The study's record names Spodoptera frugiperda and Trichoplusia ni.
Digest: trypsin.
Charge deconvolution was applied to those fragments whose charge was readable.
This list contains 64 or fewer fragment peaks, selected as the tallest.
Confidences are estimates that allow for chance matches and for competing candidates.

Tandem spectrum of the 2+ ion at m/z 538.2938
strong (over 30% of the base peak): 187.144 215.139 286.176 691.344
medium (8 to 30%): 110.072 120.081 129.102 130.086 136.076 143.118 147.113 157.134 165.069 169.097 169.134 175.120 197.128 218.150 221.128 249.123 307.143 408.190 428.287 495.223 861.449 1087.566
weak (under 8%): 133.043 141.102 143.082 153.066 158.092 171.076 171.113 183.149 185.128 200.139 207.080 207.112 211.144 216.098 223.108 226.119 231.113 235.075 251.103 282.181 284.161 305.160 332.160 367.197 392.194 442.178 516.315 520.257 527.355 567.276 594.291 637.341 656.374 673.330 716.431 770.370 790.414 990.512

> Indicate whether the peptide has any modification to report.
Yes. Reportable: carbamidomethylation on C9.

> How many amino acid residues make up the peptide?
10 residues in total.

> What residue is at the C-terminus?
Lysine [K].

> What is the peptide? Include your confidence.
{"TLAVPVSTC[Carbamidomethyl]K": 0.99}

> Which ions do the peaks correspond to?
y1-H2O at 129.102, y1-NH3 at 130.086, immonium C(cam) at 133.043, int AV-CO at 143.118, y1 at 147.113, int LA-CO at 157.134, int AV at 171.113, int LA at 185.128, a2 at 187.144, b2-H2O at 197.128, b2 at 215.139, int PVS at 284.161, b3 at 286.176, y2 at 307.143, y3 at 408.190, y4 at 495.223, y5 at 594.291, y6-H2O at 673.330, y6 at 691.344, y7 at 790.414, y8 at 861.449

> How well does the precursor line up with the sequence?
The computed m/z is 538.2944; the error is therefore -1.2 ppm.

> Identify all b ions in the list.
b2 and b3.

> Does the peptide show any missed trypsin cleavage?
There are none.

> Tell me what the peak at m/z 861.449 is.
The peak at m/z 861.449 is the ion y8, which here means the last 8 residues (AVPVSTCK), charge 1+.